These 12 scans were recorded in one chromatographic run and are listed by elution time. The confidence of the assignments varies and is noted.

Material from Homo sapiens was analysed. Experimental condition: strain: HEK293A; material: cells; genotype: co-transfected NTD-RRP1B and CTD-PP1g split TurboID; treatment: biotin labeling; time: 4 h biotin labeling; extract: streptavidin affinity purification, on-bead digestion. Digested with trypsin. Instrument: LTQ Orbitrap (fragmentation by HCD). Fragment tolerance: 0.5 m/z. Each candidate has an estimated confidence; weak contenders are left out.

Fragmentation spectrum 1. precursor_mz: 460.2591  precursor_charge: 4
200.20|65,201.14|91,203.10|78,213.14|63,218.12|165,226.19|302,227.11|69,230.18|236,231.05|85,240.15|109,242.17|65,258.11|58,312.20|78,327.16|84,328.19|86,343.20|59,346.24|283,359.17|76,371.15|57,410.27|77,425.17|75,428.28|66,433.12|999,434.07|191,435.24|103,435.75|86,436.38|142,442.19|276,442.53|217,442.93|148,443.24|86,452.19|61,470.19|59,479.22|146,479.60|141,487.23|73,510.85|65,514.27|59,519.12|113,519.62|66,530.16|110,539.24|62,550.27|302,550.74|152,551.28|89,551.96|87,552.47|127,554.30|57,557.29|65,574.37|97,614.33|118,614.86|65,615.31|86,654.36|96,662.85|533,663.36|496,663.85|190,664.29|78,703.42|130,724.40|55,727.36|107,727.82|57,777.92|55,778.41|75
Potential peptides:
* AIVTEPKTEKPERPSR - very strong, 99%
Modified residues: none
Chemical formula: C79H136N24O26
Theoretical neutral mass: 1837.0058 Da
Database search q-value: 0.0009
Stretches of unproven order: A1-V3, T8-R13, P14-R16
What each peak is:
359.17 y3
514.27 b5
519.12 y13^3
550.27 y9^2
614.33 y10^2
663.36 y11^2
724.40 y6-NH3
727.36 y12^2
777.92 y13^2

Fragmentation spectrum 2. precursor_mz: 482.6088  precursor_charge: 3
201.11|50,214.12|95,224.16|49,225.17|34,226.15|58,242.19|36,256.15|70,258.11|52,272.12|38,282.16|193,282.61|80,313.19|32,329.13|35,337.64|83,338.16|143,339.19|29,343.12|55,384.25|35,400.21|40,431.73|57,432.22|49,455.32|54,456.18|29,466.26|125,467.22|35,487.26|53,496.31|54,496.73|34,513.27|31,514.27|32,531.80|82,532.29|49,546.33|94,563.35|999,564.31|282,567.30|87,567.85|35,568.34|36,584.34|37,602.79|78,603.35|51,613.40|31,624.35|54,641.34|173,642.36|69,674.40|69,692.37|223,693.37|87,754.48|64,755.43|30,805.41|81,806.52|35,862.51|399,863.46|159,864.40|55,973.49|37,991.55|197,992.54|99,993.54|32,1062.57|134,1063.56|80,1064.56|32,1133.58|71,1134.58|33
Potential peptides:
* KLAAAEGLEPKYR - very strong, 99%
Modified residues: none
Chemical formula: C65H108N18O19
Theoretical neutral mass: 1444.8038 Da
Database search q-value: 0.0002
Stretches of unproven order: K1-L2, Y12-R13
What each peak is:
214.12 a2
224.16 b2-H2O
242.19 b2
282.16 y4^2 or y7-H2O^3
313.19 b3
338.16 y2
384.25 b4
431.73 y7^2
455.32 b5
466.26 y3
467.22 y3 M+1
496.31 y8^2
531.80 y9^2
563.35 y4
564.31 y4 M+1
567.30 y10^2
584.34 b6
602.79 y11^2
624.35 b7-NH3
641.34 b7
642.36 b7 M+1
674.40 y5-H2O
692.37 y5
693.37 y5 M+1
754.48 b8
755.43 b8 M+1
805.41 y6
806.52 y6 M+1
862.51 y7
863.46 y7 M+1
973.49 y8-H2O
991.55 y8
992.54 y8 M+1
1062.57 y9
1063.56 y9 M+1
1133.58 y10
1134.58 y10 M+1

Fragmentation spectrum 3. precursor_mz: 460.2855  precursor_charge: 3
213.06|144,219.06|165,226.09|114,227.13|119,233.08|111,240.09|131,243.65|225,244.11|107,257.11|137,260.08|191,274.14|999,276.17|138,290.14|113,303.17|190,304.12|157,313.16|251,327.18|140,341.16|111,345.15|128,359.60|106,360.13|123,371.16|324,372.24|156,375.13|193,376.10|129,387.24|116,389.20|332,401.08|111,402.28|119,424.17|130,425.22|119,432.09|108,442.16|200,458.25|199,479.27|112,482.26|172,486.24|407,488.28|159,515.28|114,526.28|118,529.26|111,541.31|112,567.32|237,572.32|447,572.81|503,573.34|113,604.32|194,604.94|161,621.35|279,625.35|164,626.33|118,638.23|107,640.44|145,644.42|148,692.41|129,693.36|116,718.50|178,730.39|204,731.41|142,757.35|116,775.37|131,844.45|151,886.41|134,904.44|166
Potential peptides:
* VKLGHTDILVGVK - strong, 85%
* anything else - very weak, 15%
Modified residues: none
Chemical formula: C63H111N17O17
Theoretical neutral mass: 1377.8344 Da
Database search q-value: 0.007
Stretches of unproven order: K2-L3, G4-H5, T6-I8, G11-K13
What each peak is:
303.17 y3
313.16 a3
341.16 b3
402.28 y4
515.28 y5
567.32 b11^2 or y11-H2O^2
640.44 y12^2
844.45 y8

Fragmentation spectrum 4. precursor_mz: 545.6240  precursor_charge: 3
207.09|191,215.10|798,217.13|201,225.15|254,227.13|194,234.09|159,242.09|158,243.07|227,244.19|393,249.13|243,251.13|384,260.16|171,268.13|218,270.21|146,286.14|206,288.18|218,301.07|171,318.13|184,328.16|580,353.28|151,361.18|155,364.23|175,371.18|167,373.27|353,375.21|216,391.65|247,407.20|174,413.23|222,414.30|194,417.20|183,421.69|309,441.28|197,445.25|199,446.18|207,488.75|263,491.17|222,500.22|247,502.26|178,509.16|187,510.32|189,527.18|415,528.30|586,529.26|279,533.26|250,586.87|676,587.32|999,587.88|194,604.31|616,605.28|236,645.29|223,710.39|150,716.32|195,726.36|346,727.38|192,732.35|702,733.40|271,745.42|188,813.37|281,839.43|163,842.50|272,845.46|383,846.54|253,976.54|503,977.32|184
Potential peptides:
* EIGYPVMIKASAGGGGK - very strong, 99%
Modified residues: none
Chemical formula: C72H119N19O22S
Theoretical neutral mass: 1633.8498 Da
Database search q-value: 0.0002
Stretches of unproven order: E1-Y4, P5-V6, S11-A12, G16-K17
What each peak is:
215.10 a2
225.15 b2-H2O
243.07 b2 or y3-H2O
318.13 y4
375.21 y5
445.25 b4-H2O
488.75 y11^2
533.26 y7
587.32 y13^2
604.31 y8
605.28 y8 M+1
716.32 b15^2
732.35 y9
733.40 y9 M+1
845.46 y10
846.54 y10 M+1
976.54 y11

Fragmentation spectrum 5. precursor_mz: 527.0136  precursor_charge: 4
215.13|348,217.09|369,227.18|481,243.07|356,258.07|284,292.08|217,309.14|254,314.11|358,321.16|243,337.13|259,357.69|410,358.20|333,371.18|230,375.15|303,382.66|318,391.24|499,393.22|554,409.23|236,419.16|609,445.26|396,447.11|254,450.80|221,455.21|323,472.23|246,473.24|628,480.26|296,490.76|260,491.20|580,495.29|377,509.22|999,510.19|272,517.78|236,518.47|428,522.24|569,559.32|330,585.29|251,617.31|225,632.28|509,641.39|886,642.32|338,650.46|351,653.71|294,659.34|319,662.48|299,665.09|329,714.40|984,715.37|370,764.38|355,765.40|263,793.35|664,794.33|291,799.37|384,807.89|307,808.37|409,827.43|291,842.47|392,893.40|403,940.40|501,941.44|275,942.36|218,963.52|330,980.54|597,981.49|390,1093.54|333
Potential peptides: not identified

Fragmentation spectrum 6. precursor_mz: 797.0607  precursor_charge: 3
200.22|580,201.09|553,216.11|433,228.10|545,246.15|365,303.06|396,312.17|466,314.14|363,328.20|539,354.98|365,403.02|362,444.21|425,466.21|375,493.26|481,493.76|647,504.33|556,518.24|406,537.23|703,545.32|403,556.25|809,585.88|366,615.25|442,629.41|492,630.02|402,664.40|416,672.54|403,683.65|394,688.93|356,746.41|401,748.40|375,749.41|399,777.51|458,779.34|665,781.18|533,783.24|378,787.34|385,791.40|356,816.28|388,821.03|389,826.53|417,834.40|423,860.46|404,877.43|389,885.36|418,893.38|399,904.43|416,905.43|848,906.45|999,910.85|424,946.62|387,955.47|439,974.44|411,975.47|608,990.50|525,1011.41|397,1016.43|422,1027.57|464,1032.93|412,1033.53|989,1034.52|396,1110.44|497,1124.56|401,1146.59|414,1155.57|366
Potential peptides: unidentified

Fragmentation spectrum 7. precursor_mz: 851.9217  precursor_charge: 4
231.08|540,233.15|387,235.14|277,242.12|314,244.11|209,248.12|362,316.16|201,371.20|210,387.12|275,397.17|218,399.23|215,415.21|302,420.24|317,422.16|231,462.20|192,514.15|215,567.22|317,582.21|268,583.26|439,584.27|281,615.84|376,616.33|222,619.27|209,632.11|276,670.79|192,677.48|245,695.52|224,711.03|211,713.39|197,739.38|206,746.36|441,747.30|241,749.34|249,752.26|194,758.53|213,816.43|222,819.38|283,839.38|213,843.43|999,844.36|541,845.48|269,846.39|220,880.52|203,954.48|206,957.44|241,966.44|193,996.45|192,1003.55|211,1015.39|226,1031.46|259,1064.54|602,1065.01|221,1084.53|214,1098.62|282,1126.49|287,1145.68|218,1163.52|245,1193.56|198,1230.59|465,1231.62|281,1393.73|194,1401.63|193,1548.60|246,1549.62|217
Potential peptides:
* QFSSADEAALKEPIIKKFEEEGNPYYSSAR - strong, 90%
Modified residues: none
Chemical formula: C152H230N38O51
Theoretical neutral mass: 3403.6572 Da
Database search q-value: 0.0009
Stretches of unproven order: Q1-L10, K11-E12, P13-K17, E19-G22, S27-R30
What each peak is:
248.12 a2
316.16 y3-NH3
420.24 y4
422.16 y7^2 or a4
583.26 y5
619.27 b6-NH3
746.36 y6
747.30 y6 M+1
819.38 b8-NH3
843.43 y7
844.36 y7 M+1
957.44 y8
996.45 y9-H2O
1064.54 y18^2
1126.49 y10-NH3
1193.56 y20^2
1401.63 y12
1548.60 y13
1549.62 y13 M+1

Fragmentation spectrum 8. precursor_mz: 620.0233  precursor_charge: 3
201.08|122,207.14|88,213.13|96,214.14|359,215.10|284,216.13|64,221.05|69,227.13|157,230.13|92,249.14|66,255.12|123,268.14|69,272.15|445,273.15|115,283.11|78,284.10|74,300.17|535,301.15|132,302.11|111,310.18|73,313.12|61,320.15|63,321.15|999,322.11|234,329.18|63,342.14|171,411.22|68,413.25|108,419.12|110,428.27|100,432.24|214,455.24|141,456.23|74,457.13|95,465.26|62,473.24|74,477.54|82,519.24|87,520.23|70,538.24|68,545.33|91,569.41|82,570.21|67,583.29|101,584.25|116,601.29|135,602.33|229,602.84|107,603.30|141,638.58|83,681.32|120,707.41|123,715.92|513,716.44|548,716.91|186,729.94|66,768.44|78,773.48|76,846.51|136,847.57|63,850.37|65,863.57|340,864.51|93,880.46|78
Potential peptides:
* VNVDPEDLIPKLPRPR - very strong, 99%
Modified residues: none
Chemical formula: C83H140N24O24
Theoretical neutral mass: 1857.0472 Da
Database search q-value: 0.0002
Stretches of unproven order: V1-N2, D4-E6, P10-K11, L12-R14, P15-R16
What each peak is:
214.14 b2
255.12 y2-NH3
272.15 y2
313.12 b3
428.27 y3 or b4
545.33 y9^2
602.84 y10^2
638.58 y5
715.92 y12^2 or b13^2
773.48 y13^2
846.51 y7-NH3
847.57 y7-NH3 M+1
863.57 y7
864.51 y7 M+1

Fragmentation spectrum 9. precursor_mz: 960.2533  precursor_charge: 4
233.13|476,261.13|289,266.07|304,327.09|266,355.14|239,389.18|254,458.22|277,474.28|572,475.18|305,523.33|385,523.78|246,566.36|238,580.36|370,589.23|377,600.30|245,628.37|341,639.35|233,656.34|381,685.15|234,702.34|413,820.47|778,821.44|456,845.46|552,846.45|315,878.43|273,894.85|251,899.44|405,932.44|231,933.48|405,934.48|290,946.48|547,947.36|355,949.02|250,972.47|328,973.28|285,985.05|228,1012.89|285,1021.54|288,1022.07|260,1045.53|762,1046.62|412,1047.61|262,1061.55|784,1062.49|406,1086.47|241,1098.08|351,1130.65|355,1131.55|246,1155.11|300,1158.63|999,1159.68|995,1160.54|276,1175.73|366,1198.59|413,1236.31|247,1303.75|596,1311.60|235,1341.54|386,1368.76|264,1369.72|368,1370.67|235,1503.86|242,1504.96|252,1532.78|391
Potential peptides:
* LKEREEFLIPIYHQVAVQFADLHDTPGRMQEK - strong, 90%
Modified residues: none
Chemical formula: C173H269N47O50S
Theoretical neutral mass: 3836.9672 Da
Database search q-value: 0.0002
Stretches of unproven order: L1-E5, E6-F7, P10-I11, Y12-Q14, A16-Q18, F19-D21, P26-K32
What each peak is:
523.33 b8^2
628.37 b10^2 or a5
639.35 b5-NH3
656.34 b5
685.15 b11^2
845.46 y7
846.45 y7 M+1
932.44 b7
946.48 y8
947.36 y8 M+1
972.47 y17^2
1021.54 y18^2
1045.53 b8
1046.62 b8 M+1
1061.55 y9
1062.49 y9 M+1
1098.08 b18^2
1158.63 b9
1198.59 y10
1311.60 y11
1368.76 b11
1503.86 a12

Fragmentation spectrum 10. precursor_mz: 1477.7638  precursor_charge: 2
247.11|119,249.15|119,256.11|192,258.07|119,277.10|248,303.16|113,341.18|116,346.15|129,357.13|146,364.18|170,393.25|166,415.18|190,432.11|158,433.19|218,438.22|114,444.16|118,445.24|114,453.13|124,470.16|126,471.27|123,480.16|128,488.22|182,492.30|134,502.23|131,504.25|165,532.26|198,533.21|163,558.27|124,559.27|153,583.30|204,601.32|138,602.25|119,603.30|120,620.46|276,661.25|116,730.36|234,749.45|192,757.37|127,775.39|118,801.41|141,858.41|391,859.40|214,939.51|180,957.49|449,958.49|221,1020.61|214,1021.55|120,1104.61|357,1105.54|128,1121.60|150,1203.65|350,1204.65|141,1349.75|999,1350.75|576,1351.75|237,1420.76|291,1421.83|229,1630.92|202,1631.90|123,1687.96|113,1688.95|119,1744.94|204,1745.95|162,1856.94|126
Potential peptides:
* YLSSVSSQETQGGPLAPMTGTIEKVFVK - very strong, 99%
Modified residues: none
Chemical formula: C131H212N32O43S
Theoretical neutral mass: 2953.5107 Da
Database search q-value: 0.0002
Stretches of unproven order: Y1-L2, S4-Q11, P14-L15, P17-M18, G20-I22, F26-K28
What each peak is:
249.15 a2
277.10 b2
346.15 b3-H2O
364.18 b3
393.25 y3
433.19 b4-H2O
492.30 y4
532.26 b5-H2O
603.30 y5-NH3
620.46 y5
749.45 y6
1020.61 y9
1021.55 y9 M+1
1104.61 y10-NH3
1105.54 y10-NH3 M+1
1121.60 y10
1349.75 y12
1350.75 y12 M+1
1420.76 y13
1421.83 y13 M+1
1630.92 y15
1631.90 y15 M+1
1687.96 y16
1688.95 y16 M+1
1744.94 y17
1745.95 y17 M+1

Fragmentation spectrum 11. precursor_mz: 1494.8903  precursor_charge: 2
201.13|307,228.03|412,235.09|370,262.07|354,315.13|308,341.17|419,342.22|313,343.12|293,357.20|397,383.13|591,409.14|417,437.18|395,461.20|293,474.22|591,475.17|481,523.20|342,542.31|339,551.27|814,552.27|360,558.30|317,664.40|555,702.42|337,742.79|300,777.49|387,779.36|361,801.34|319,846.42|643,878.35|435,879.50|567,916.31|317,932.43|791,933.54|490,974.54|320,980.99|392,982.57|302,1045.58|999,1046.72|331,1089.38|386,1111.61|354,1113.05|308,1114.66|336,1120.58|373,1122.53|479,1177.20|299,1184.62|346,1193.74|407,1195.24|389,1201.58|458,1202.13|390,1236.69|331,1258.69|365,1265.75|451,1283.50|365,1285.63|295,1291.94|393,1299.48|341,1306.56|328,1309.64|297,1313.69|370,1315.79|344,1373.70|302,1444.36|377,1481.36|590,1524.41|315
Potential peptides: unknown

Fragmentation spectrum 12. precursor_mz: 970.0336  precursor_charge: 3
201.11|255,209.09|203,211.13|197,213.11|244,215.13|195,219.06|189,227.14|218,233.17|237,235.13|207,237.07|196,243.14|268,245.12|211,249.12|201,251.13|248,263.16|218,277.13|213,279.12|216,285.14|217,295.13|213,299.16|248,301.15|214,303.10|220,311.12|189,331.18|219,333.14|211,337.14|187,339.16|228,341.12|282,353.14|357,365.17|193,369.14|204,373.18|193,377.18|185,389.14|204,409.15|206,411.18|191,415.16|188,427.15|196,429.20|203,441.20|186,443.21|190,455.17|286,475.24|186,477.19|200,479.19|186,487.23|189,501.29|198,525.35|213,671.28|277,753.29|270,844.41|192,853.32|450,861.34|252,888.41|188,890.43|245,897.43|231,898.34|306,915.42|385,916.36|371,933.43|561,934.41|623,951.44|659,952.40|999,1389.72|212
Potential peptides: not identified